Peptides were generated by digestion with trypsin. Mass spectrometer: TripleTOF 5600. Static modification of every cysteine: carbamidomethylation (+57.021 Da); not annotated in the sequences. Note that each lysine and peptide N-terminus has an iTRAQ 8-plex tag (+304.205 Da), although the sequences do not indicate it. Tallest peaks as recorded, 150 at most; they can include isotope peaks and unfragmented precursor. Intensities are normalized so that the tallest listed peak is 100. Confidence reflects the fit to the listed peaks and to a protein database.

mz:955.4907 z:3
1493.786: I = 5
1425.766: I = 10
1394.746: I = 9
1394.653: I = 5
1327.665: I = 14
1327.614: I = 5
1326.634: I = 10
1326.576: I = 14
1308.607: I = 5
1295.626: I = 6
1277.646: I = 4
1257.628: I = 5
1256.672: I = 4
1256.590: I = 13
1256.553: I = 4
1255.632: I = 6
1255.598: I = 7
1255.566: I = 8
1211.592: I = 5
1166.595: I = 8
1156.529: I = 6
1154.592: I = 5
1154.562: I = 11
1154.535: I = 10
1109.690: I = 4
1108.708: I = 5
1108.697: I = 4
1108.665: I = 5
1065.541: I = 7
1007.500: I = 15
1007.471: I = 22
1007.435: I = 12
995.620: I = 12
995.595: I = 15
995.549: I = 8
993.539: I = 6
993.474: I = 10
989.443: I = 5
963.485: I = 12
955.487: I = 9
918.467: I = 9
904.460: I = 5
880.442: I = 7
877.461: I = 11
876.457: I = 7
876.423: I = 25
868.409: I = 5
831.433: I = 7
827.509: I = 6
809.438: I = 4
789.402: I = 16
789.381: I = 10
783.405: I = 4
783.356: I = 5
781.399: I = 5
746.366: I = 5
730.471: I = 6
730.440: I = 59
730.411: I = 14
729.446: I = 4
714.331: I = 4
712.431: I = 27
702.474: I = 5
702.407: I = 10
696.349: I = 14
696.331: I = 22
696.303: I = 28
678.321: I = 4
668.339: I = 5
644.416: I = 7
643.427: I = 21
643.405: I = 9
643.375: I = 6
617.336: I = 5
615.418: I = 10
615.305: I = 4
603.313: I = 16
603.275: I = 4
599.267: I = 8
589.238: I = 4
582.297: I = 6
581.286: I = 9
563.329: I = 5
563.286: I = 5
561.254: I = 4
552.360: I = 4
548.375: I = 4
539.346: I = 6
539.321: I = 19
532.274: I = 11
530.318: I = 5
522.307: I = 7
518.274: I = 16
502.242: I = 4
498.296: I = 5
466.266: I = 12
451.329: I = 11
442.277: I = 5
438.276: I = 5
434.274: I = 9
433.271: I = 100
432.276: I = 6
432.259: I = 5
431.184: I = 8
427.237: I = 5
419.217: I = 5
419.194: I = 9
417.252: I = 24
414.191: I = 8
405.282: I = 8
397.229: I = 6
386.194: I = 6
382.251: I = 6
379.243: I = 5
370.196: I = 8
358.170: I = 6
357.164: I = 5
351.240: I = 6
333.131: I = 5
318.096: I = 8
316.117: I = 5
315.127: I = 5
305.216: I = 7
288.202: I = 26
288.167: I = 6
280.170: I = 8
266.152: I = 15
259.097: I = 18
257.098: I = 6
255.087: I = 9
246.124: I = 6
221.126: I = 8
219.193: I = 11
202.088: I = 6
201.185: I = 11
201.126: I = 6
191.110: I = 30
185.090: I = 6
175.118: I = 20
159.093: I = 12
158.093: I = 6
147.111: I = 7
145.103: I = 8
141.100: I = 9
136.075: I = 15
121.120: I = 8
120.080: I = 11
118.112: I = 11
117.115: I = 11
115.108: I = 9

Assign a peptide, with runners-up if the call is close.
1. QPLSPPALSDDLATFMSWADEIR - 99%

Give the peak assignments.
433.271 is b1, 730.440 is b4, 712.431 is b4-H2O, 288.202 is y2, 876.423 is y7, 417.252 is y3, 1007.471 is y8, 175.118 is y1, 603.313 is y5, 995.595 is b7, 266.152 is int(PPA), 159.093 is W immonium, 466.266 is int(PPALS), 532.274 is y4, 117.115 is reporter ion, 118.112 is reporter ion, 1326.634 is y11, 789.381 is y6, 1154.535 is y9, 1425.766 is b11, 615.418 is a3, 643.405 is b3, 115.108 is reporter ion, 955.487 is p+++, 434.274 is b1 13C, 318.096 is int(SDD), 405.282 is a1, 599.267 is int(PALSDD), 121.120 is reporter ion, 1255.566 is y10, 305.216 is whole tag, 158.093 is y1-NH3, 386.194 is y6-H2O++, 827.509 is b5, 530.318 is b2, 316.117 is int(ADE), 989.443 is y8-H2O, 1308.607 is y11-H2O, 1108.665 is b8